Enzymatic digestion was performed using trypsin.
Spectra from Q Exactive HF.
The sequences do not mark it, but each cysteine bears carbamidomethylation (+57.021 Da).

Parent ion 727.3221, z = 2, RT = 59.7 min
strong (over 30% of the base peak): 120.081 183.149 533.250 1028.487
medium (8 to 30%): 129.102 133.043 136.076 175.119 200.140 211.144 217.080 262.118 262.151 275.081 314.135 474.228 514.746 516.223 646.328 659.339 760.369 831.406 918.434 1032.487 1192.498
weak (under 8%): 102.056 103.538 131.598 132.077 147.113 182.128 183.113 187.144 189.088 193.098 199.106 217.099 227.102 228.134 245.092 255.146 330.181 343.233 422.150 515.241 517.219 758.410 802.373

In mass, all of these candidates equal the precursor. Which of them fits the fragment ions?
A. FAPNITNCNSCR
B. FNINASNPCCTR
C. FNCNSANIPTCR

Pick C, FNCNSANIPTCR. Matched b and y ion counts: 1 for A, 3 for B and 10 for C.

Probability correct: 99%
Marked peaks: 175.119 [y1], 533.250 [y4], 646.328 [y5], 760.369 [y6], 831.406 [y7], 918.434 [y8], 1032.487 [y9], 1192.498 [y10], 262.118 [b2], 422.150 [b3], 515.241 [y4-H2O], 516.223 [y4-NH3], 245.092 [b2-NH3], 183.149 [int. IP-CO], 199.106 [int. PT], 200.140 [int. NI-CO], 211.144 [int. IP], 228.134 [int. NI], 275.081 [int. NC], 120.081 [imm. F], 133.043 [imm. C(cam)]